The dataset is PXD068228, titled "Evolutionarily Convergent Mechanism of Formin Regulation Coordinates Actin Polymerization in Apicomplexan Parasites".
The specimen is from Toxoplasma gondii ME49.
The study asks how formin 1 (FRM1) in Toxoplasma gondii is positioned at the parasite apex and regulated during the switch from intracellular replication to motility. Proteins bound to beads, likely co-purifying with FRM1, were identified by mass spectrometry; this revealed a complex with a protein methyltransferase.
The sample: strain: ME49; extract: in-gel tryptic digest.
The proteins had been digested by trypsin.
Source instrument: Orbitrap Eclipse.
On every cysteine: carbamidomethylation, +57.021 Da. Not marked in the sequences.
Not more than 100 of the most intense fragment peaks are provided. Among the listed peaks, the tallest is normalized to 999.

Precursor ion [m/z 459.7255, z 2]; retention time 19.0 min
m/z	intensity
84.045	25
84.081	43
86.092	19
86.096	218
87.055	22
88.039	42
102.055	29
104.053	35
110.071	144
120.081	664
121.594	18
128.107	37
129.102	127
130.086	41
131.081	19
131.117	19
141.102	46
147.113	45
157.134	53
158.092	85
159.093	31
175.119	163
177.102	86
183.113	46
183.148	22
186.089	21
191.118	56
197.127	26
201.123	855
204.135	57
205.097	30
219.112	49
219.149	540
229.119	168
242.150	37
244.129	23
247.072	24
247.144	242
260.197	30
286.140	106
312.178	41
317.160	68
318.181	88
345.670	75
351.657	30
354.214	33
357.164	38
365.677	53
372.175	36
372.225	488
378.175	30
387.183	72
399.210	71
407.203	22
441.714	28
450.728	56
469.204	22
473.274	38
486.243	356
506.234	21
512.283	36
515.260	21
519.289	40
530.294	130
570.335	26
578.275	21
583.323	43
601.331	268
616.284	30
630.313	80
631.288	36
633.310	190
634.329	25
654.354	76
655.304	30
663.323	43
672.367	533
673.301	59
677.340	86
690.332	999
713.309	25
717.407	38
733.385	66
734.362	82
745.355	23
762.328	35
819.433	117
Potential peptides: {"DLGFSSHR": "secure"}
Modifications: none; Theoretical neutral mass: 917.4355 Da; Matched intensity: 49%; Bond coverage: 6 of 7; Species: Toxoplasma gondii; Order not shown by the fragments: D1-L2
Fragment matches:
86.096 immonium L/I
88.039 a1
110.071 immonium H
120.081 immonium F
158.092 y1-NH3
175.119 y1
177.102 internal GF-CO
201.123 a2
205.097 internal GF
229.119 b2
286.140 b3
312.178 y2
317.160 y5^2
345.670 y6^2
399.210 y3
486.243 y4
616.284 y5-NH3
633.310 y5
673.301 y6-NH3
690.332 y6
Looks chimeric with: VFAAGTPAGK/2 at m/z 459.76, with y1 147.113, y2 204.135, b2 247.144, b3 318.181, y4 372.225, y5 473.274, y6 530.294, y7 601.331, y8 672.367, y9 819.433